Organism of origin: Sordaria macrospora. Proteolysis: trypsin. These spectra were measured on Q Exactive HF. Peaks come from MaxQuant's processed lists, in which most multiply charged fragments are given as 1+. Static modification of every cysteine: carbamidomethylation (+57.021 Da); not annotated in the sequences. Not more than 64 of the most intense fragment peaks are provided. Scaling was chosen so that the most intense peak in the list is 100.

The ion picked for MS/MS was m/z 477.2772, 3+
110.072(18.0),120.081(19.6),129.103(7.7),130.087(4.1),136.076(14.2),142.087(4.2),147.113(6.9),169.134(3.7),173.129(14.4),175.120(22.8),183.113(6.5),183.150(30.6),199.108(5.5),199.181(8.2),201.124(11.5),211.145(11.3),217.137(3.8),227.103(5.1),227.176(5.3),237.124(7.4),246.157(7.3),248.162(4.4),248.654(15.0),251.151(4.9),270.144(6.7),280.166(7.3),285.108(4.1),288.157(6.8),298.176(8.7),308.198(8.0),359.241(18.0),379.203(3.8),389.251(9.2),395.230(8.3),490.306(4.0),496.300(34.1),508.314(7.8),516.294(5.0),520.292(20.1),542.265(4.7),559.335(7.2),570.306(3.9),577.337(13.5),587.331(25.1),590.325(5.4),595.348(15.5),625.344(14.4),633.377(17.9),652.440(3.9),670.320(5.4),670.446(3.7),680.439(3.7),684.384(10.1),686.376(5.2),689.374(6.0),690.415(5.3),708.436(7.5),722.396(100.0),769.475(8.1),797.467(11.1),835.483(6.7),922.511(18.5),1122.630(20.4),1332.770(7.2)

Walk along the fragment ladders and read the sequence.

Charge 3+ and m/z 477.2772 put the neutral mass of the precursor at 1428.810 Da.

y series from the C-terminal end, starting value H2O + H+ (19.018):
y1 175.120: +156.102 = R
y2 246.157: +71.037 = A
y3 359.241: +113.084 = L/I
y4 496.300: +137.059 = H
y5 625.344: +129.044 = E
y6 722.396: +97.052 = P
y7 835.483: +113.087 = L/I
y8 922.511: +87.028 = S
y10 1122.630: +200.119 = possibly L/I + S, or T + V (order not shown)
y12 1332.770: +210.140 = possibly L/I + P (order not shown)
From the final y ion to the full peptide (MH+): 97.05 = P

Reading from the N-terminal end, the b series starts at a proton (1.007):
b? 308.198: +307.191 = a gap, left open
b? 395.230: +87.032 = S
b? 508.314: +113.084 = L/I
b? 595.348: +87.034 = S
b? 708.436: +113.088 = L/I

Sequence with mass gaps: P{210.140}SLSLPEHLAR. L stands for leucine or isoleucine, which have the same mass.

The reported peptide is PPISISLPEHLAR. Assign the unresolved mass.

210.140: PI, 210.137 by calculation
The whole peptide comes to 1428.809 Da, against 1428.810 measured.

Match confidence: 99%
What each peak is: 110.072: H immonium | 173.129: internal IS-28 | 175.120: y1 | 183.113: internal IS-18 | 183.150: internal PI-28 | 199.108: internal PE-28 | 201.124: internal IS | 211.145: internal PI | 227.103: internal PE | 246.157: y2 | 248.654: y4^2 | 251.151: internal HL | 270.144: internal SIS-18 | 280.166: internal PIS-18 | 288.157: internal SIS | 298.176: internal PIS | 308.198: b3 | 359.241: y3 | 395.230: b4 | 490.306: b5-18 | 496.300: y4 | 508.314: b5 | 577.337: b6-18 | 595.348: b6 | 625.344: y5 | 680.439: a7 | 690.415: b7-18 | 708.436: b7 | 722.396: y6 | 835.483: y7 | 922.511: y8 | 1122.630: y10 | 1332.770: y12